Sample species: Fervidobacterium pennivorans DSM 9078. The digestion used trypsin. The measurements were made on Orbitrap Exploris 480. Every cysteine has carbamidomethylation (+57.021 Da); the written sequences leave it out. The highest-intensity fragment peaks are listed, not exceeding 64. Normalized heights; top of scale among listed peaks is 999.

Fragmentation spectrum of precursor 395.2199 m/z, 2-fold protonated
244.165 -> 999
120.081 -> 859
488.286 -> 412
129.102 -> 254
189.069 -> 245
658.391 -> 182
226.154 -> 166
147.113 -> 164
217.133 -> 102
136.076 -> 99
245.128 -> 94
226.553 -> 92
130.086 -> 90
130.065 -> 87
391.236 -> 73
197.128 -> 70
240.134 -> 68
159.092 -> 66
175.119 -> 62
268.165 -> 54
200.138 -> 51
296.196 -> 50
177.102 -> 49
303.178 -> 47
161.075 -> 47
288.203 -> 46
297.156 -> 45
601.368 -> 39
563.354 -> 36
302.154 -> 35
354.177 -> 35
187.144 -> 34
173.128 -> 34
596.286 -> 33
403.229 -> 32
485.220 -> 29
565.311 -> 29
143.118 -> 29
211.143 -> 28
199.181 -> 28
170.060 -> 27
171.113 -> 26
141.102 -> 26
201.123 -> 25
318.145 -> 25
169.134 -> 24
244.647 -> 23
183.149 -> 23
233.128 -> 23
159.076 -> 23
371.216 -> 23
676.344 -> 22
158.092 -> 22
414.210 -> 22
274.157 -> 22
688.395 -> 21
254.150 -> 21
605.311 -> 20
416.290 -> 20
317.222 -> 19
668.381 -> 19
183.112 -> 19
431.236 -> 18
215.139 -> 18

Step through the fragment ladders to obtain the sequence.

The 2+ precursor at m/z 395.2199 corresponds to a neutral mass of 788.425 Da.

From the C-terminus, the y series, with water plus one proton (19.018) as its origin:
y1 147.113: +128.095 = K
y2 244.165: +97.052 = P
y3 391.236: +147.071 = F
y4 488.286: +97.050 = P
y5 601.368: +113.082 = L/I
y6 658.391: +57.023 = G
Whole peptide (MH+) minus the last y ion: 131.04 = M

b ladder, starting at 1.007 for a proton, read from the N-terminus:
b2 189.069: +188.062 = a mass that would fit G + M, or S + T
b3 302.154: +113.085 = L/I

The assignment is MGIPFPK, and calculation gives its mass as 788.425 Da. Telling L from I takes more than these masses.

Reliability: near certain
Annotation:
120.081,imm F
129.102,y(1)-H2O
130.086,y(1)-NH3
143.118,int(GI-CO)
147.113,y(1)
161.075,a(2)
171.113,int(GI)
183.149,int(IP-CO)
189.069,b(2)
211.143,int(IP)
217.133,int(PF-CO)
226.154,y(2)-H2O
244.165,y(2)
244.647,y(4)^2+
245.128,int(PF)
268.165,int(GIP)
274.157,a(3)
302.154,b(3)
391.236,y(3)
488.286,y(4)
601.368,y(5)
658.391,y(6)